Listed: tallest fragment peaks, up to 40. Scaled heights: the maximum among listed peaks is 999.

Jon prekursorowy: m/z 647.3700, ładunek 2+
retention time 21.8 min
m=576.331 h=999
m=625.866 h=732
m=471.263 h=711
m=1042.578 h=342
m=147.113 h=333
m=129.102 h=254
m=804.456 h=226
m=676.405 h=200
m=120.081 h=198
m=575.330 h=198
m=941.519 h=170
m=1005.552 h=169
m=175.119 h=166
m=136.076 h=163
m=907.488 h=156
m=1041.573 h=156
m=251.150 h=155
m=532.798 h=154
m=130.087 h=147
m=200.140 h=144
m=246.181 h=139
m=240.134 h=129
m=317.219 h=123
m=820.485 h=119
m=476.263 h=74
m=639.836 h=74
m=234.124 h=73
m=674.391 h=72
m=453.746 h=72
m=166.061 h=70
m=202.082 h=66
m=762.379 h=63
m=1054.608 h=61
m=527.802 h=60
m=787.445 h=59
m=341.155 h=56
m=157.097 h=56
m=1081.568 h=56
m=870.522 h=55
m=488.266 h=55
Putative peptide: [Carbamyl]-VPLHQVPYAVK
Probability: 99%
Close rivals: -
PTMs: carbamylation on the N-terminus | Formula: C61H96N16O15 | Theoretical neutral mass: 1292.7241 Da | Error: +1.0 ppm | Bond coverage: 8 of 10 | Residues whose order the peaks leave open: V6-Y8
Explained peaks:
147.11 y1
246.18 y2
317.22 y3
676.41 y6
804.46 y7
941.52 y8
471.26 y8²⁺
1054.61 y9
527.80 y9²⁺
576.33 y10²⁺
240.13 b2
129.10 y1-H2O
130.09 y1-NH3
251.15 int LH
476.26 int PLHQ
575.33 int PLHQV
136.08 Y immonium

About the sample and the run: The sample under study is from Homo sapiens. Conditions of this sample: run type: fraction series; strain: HEK293; material: cells; fraction: 18. The digestion used trypsin. Which fragmentation method? HCD.